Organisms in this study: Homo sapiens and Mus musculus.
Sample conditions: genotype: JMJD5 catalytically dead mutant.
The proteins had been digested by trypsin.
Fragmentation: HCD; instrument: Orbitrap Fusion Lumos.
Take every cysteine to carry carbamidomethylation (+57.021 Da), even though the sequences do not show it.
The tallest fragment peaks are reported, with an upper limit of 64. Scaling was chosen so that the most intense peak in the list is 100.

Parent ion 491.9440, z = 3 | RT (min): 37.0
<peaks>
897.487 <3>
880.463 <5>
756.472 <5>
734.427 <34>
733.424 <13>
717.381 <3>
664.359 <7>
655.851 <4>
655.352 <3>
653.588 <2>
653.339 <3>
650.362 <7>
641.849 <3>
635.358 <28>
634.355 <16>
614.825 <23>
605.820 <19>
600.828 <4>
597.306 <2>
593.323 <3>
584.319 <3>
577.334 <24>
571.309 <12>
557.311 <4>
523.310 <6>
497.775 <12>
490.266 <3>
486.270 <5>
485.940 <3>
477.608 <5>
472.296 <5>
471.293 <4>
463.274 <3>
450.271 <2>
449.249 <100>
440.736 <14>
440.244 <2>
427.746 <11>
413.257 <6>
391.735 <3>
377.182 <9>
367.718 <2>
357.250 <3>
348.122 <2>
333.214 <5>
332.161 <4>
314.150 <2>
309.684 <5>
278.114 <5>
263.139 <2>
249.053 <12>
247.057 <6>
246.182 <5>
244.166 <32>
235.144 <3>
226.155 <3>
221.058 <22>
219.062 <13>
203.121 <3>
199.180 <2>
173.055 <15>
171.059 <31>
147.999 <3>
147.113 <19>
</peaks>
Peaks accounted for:
y(1) +K 147.113
y(2) +V 246.182
y(3) +S 333.214
y(5) +PF 577.334
b(6)(2+) 391.735
b(7) +D 897.487
b(7)(2+) 449.249
b(8)(2+) +P 497.775
b(9)(2+) +F 571.309
b(10)(2+) +S 614.825
b(11)(2+) +V 664.359
b(4)-17 523.310
b(7)-17 880.463
b(7)-18(2+) 440.244
b(7)-17(2+) 440.736
b(10)-18(2+) 605.820
b(11)-18(2+) 655.352
b(11)-17(2+) 655.851
p-18(3+) 485.940
p-17(3+) 486.270
PFS-18 internal 314.150
PFS internal 332.161
Best match: (+43.01)-RRIAIEDPFSVK (low)
Neutral mass: 1472.810 Da